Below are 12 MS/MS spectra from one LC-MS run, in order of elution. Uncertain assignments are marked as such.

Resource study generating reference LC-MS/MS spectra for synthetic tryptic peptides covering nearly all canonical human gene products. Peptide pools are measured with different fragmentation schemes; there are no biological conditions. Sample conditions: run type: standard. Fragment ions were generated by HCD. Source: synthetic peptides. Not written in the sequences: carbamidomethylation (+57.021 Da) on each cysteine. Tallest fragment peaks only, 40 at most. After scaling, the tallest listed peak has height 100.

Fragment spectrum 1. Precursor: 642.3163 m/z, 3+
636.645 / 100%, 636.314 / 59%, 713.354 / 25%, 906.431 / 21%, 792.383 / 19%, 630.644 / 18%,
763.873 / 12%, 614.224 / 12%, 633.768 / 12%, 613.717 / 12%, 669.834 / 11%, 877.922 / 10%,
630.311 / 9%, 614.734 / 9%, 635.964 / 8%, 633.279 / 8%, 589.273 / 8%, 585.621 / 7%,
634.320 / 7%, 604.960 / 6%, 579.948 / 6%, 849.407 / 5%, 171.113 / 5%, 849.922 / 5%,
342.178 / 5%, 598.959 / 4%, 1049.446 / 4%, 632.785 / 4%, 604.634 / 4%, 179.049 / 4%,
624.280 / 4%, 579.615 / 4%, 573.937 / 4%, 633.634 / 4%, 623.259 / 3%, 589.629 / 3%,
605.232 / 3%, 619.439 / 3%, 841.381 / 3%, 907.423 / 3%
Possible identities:
1. LGGNGTSATSESASRSSVTR (90%)
Annotation: 636.645 is precursor-NH3+++, 636.314 is precursor-H2O+++, 713.354 is y14++, 906.431 is y19++, 792.383 is y16++, 763.873 is y15++, 669.834 is y13++, 877.922 is y18++, 634.320 is y12++, 849.407 is y17++, 171.113 is b2, 342.178 is b4

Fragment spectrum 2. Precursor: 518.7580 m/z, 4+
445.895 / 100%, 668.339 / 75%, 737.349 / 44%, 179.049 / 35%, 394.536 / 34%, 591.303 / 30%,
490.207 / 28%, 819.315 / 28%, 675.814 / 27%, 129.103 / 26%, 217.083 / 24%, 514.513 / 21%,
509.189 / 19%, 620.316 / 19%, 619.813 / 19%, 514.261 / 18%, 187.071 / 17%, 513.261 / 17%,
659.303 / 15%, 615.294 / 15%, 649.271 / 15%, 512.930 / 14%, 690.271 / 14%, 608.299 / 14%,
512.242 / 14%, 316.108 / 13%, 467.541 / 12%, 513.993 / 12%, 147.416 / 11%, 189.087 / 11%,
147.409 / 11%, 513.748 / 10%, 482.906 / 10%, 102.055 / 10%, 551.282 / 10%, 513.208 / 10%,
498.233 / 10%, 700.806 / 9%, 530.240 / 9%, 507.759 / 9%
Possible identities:
1. PPPSTAGEPGPAGCHQSRLR (90%)
Annotation: 445.895 is y12+++, 668.339 is y12++, 737.349 is b8, 394.536 is y10+++, 591.303 is y10++, 514.513 is precursor-H2O++++ iso1, 620.316 is y11++ iso1, 619.813 is y11++, 514.261 is precursor-H2O++++, 187.071 is internal GE, 608.299 is b7, 189.087 is internal ST, 102.055 is imm E, 551.282 is b6

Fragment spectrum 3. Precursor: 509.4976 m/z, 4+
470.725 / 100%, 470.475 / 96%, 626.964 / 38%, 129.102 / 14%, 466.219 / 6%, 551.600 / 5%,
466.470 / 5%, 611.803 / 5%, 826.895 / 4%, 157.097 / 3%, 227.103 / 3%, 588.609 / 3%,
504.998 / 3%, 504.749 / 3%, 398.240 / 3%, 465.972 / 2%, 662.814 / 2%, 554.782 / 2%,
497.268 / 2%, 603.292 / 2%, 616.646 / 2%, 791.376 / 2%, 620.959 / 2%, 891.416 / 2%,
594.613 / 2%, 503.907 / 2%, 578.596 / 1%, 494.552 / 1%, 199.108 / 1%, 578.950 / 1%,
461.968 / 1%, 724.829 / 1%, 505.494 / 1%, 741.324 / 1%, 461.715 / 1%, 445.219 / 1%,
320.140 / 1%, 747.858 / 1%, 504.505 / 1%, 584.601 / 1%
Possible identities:
1. GVPEASGSQNDGKHLCPPGK (90%)
Annotation: 470.725 is y18++++ iso1, 470.475 is y18++++, 626.964 is y18+++, 129.102 is a2, 551.600 is y16+++, 611.803 is y11++, 826.895 is y16++, 157.097 is b2, 504.998 is precursor-H2O++++, 398.240 is y4, 554.782 is y10++, 497.268 is y9++, 603.292 is y11-NH3++, 791.376 is y15++, 891.416 is y17++, 594.613 is y17+++, 747.858 is y14++

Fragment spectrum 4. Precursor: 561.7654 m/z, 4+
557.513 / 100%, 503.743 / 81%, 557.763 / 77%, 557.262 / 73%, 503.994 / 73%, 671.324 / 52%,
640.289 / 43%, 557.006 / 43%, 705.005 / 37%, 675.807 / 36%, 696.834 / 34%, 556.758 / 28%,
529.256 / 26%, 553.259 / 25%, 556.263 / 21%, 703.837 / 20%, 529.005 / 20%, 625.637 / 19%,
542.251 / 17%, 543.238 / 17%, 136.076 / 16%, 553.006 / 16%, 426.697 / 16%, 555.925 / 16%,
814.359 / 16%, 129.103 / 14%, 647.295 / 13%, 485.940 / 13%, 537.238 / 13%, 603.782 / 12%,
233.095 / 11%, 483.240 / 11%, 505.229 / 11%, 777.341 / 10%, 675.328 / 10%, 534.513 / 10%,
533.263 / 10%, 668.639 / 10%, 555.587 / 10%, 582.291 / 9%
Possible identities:
1. MTHMITHIGEKTSEDNQSGK (90%)
Annotation: 557.513 is precursor-NH3++++, 503.743 is y18++++, 557.763 is precursor-NH3++++ iso1, 557.262 is precursor-H2O++++, 503.994 is y18++++ iso1, 671.324 is y18+++, 640.289 is y12++, 705.005 is y19+++, 696.834 is y13++, 529.256 is y19++++ iso1, 529.005 is y19++++, 625.637 is y17+++, 426.697 is b7++, 129.103 is y1-H2O, 233.095 is b2, 483.240 is b8++, 777.341 is y7, 533.263 is y5

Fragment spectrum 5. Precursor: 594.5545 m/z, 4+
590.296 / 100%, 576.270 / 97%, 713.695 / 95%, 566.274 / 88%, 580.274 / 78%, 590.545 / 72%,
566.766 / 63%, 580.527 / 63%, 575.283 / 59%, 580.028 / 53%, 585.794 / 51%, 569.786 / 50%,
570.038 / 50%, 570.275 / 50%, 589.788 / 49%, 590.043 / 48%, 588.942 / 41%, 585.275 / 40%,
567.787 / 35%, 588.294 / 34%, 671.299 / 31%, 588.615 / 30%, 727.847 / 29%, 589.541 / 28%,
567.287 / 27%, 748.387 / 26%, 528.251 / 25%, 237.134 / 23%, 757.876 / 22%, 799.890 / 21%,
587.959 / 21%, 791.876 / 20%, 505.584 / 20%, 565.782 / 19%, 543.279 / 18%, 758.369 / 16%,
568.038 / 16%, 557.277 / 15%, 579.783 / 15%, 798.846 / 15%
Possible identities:
1. VHAEQVLNDKENHIETLTER (60%)
Annotation: 590.296 is precursor-NH3++++, 713.695 is y18+++, 590.545 is precursor-NH3++++ iso1, 569.786 is y19++++, 570.038 is y19++++ iso1, 590.043 is precursor-H2O++++, 748.387 is y6, 237.134 is b2, 757.876 is b13++, 799.890 is y13++, 505.584 is b13+++, 543.279 is b14+++

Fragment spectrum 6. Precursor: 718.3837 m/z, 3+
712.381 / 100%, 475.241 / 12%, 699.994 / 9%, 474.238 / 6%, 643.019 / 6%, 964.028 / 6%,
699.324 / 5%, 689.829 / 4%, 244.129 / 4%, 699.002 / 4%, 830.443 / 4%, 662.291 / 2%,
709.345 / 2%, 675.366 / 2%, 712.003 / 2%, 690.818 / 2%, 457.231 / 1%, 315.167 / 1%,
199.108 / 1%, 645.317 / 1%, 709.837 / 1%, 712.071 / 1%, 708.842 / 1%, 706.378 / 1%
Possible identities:
1. EPPAVTVHYIADKNATATVR (60%)
Annotation: 712.381 is precursor-H2O+++, 643.019 is y18+++, 964.028 is y18++, 244.129 is internal DK, 830.443 is y15++, 675.366 is y19+++, 315.167 is internal ADK, 199.108 is a2

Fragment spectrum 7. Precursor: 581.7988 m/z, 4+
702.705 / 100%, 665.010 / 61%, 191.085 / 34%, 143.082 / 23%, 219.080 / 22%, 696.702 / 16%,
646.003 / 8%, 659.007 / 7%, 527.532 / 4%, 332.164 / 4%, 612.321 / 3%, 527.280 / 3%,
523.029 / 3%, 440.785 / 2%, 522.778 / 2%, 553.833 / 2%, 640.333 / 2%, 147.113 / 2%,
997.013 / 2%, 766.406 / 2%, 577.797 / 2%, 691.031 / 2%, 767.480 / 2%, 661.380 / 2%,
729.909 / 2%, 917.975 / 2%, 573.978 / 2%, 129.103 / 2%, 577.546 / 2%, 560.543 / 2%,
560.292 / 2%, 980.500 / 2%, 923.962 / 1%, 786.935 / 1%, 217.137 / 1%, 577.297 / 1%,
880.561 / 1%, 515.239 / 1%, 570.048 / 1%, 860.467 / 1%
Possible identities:
1. SMLGTDFNHTNPELHKELLK (99%)
Annotation: 702.705 is y18+++, 665.010 is y17+++, 191.085 is a2, 219.080 is b2, 646.003 is y16+++, 527.532 is y18++++ iso1, 332.164 is b3, 612.321 is y15+++, 527.280 is y18++++, 440.785 is y7++, 553.833 is y9++, 147.113 is y1, 997.013 is y17++, 577.797 is precursor-NH3++++ iso1, 767.480 is y6, 661.380 is y11++, 729.909 is y12++, 917.975 is y15++, 573.978 is y14+++, 129.103 is y1-H2O, 577.546 is precursor-NH3++++, 786.935 is y13++, 577.297 is precursor-H2O++++, 880.561 is y7, 860.467 is y14++

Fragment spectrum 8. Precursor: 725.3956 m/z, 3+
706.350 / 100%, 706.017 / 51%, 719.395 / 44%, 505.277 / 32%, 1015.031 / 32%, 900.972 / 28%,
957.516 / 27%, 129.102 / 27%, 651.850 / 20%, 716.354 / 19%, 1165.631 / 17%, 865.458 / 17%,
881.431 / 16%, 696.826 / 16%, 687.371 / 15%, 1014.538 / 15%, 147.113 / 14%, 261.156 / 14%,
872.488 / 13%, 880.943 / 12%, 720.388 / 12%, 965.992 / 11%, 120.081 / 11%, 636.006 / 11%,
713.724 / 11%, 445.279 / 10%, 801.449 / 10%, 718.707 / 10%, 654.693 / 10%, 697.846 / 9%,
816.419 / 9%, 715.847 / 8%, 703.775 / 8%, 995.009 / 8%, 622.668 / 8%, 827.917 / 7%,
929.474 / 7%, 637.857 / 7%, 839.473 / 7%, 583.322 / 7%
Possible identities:
1. GTSLAERLLSHHANIEALNK (90%)
Annotation: 719.395 is precursor-H2O+++, 505.277 is y9++, 1015.031 is b19++ iso1, 900.972 is b17++, 957.516 is b18++, 129.102 is y1-H2O, 651.850 is b12++, 1165.631 is b11, 865.458 is b16++, 687.371 is b13++, 1014.538 is b19++, 147.113 is y1, 261.156 is y2, 872.488 is y8, 445.279 is y4, 801.449 is y7, 583.322 is b11++

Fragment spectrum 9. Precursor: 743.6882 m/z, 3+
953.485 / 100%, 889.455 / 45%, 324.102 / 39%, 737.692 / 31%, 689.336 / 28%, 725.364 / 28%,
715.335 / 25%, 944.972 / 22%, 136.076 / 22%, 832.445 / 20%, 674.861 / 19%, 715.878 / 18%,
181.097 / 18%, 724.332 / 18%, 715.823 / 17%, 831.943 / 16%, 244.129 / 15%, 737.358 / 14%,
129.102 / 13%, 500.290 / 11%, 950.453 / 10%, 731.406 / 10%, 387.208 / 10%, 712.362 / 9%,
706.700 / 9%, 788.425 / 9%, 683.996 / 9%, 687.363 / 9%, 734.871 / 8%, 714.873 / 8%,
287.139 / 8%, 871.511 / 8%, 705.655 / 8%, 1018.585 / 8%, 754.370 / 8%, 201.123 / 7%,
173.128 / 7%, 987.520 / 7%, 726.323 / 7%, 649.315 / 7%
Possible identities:
1. YCQDSNICAVFAVQGGKVGR (90%)
Annotation: 953.485 is y18++, 889.455 is y17++, 324.102 is b2, 737.692 is precursor-H2O+++, 689.336 is y19+++, 944.972 is y18-NH3++, 136.076 is imm Y, 832.445 is y16++ iso1, 674.861 is y13++, 831.943 is y16++, 731.406 is y14++, 788.425 is y15++, 871.511 is y9, 1018.585 is y10

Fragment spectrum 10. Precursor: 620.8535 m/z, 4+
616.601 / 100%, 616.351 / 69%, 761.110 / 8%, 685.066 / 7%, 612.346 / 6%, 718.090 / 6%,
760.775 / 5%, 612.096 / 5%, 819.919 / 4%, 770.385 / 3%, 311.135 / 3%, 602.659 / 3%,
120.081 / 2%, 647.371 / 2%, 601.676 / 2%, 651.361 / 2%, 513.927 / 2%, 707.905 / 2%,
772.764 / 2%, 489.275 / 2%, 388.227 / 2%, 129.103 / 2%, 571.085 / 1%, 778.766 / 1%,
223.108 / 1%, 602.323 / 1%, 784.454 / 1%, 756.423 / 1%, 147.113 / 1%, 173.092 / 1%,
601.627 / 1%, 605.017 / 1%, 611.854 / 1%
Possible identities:
1. EAQVLQRQILHLEQLHHFLK (90%)
Annotation: 616.601 is precursor-NH3++++, 616.351 is precursor-H2O++++, 761.110 is y18+++ iso1, 685.066 is y16+++, 718.090 is y17+++, 760.775 is y18+++, 311.135 is b3-H2O, 120.081 is imm F, 647.371 is y15+++, 651.361 is y10++, 707.905 is y11++, 129.103 is y1-H2O, 778.766 is b19+++, 784.454 is y19+++, 147.113 is y1, 173.092 is a2

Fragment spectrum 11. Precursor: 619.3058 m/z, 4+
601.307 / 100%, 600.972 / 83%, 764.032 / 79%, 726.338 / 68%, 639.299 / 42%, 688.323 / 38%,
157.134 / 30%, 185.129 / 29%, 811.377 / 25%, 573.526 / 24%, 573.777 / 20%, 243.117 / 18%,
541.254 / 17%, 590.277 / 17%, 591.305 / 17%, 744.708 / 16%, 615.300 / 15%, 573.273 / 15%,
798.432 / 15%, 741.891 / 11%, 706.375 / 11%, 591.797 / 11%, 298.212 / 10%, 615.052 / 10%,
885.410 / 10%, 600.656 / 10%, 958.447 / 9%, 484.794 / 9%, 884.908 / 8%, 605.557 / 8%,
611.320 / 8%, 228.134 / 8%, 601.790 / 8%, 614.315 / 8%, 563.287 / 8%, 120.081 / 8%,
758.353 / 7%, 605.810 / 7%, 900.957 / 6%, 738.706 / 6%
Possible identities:
1. ALLNFFFPDEKPYSEEESRR (90%)
Annotation: 764.032 is y18+++, 726.338 is y17+++, 639.299 is y15+++, 688.323 is y16+++, 157.134 is a2, 185.129 is b2, 811.377 is y13++, 573.526 is y18++++ iso1, 573.777 is y18++++ iso2, 541.254 is y13+++, 590.277 is y14+++, 615.300 is precursor-NH3++++ iso1, 573.273 is y18++++, 298.212 is b3, 615.052 is precursor-NH3++++, 885.410 is y14++ iso1, 958.447 is y15++, 884.908 is y14++, 228.134 is internal LN, 120.081 is imm F

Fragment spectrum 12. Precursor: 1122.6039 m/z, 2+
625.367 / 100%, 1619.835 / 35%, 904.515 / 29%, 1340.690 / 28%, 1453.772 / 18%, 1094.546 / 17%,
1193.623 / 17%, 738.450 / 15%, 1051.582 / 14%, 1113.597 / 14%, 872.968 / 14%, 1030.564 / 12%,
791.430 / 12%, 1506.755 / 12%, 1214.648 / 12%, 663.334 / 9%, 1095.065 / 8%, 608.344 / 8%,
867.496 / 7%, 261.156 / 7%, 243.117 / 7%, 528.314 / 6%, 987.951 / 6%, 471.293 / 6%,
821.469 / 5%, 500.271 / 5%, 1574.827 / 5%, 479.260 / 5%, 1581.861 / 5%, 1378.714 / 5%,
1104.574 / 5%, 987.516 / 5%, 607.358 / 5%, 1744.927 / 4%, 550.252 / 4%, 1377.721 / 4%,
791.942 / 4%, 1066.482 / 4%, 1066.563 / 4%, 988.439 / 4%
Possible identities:
1. LSALDYKIFYYEIPGPINK (99%)
Annotation: 625.367 is y6, 1619.835 is b13, 904.515 is b8, 1340.690 is y11, 1453.772 is y12, 1193.623 is y10, 738.450 is y7, 1051.582 is b9, 1113.597 is precursor-H2O++, 872.968 is y14++, 1030.564 is y9, 791.430 is b7, 1506.755 is b12, 1214.648 is b10, 663.334 is b6, 608.344 is y6-NH3, 867.496 is y8, 261.156 is y2, 528.314 is y5, 471.293 is y4, 500.271 is b5, 479.260 is internal PGPIN, 1581.861 is y13, 1378.714 is b11 iso1, 1744.927 is y14, 1377.721 is b11